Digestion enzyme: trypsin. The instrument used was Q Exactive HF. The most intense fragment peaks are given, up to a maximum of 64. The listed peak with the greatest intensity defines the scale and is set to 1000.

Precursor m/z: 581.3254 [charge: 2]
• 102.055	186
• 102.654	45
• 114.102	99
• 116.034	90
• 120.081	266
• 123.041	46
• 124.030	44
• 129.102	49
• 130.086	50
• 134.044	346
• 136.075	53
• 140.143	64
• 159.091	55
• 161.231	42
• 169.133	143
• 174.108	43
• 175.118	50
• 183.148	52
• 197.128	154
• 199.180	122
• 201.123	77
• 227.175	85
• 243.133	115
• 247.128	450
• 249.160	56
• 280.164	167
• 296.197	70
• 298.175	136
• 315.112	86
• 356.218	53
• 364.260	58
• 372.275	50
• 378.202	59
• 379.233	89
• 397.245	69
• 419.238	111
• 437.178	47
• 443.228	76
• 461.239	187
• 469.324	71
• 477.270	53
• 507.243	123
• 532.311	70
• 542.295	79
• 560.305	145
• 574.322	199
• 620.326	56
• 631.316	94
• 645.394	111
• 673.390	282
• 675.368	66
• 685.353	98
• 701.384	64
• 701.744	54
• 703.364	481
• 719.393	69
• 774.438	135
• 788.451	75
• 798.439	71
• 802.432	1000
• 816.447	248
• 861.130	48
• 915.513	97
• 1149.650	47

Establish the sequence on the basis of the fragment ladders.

Since the precursor at m/z 581.3254 has charge 2+, its neutral mass is 1160.636 Da.

b ions, from the N-terminus, starting at a proton (1.007):
b2 197.128: +196.121 = a gap, perhaps P + V
b3 296.197: +99.069 = V
b4 397.245: +101.048 = T
b5 560.305: +163.060 = Y
b6 673.390: +113.085 = L/I
b7 802.432: +129.042 = E
b8 915.513: +113.081 = L/I
Remainder from the last b ion to MH+ minus water: 228.12 = a gap, perhaps D + L/I, or E + V

Putting the steps together: [gap 196.121]VTYLEL[gap 228.12]. This is not a full sequence. L stands for leucine or isoleucine, which have the same mass.

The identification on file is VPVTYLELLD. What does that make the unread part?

Gap 196.121 -> VP (196.121)
Gap 228.12 -> LD (228.111)
Whole peptide: calculated 1160.633 Da, measured 1160.636.

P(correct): 0.99
Fragment annotation:
- 102.055: Imm-E
- 116.034: y1-H2O
- 134.044: y1
- 136.075: Imm-Y
- 169.133: a2
- 197.128: b2
- 247.128: y2
- 280.164: internal PVT-H2O
- 296.197: b3
- 298.175: internal PVT
- 356.218: internal LEL
- 378.202: internal TYL
- 379.233: b4-H2O
- 397.245: b4
- 461.239: internal PVTY
- 477.270: internal VTYL
- 507.243: internal TYLE
- 532.311: a5
- 542.295: b5-H2O
- 560.305: b5
- 574.322: internal PVTYL
- 645.394: a6
- 673.390: b6
- 703.364: internal PVTYLE
- 774.438: a7
- 802.432: b7
- 915.513: b8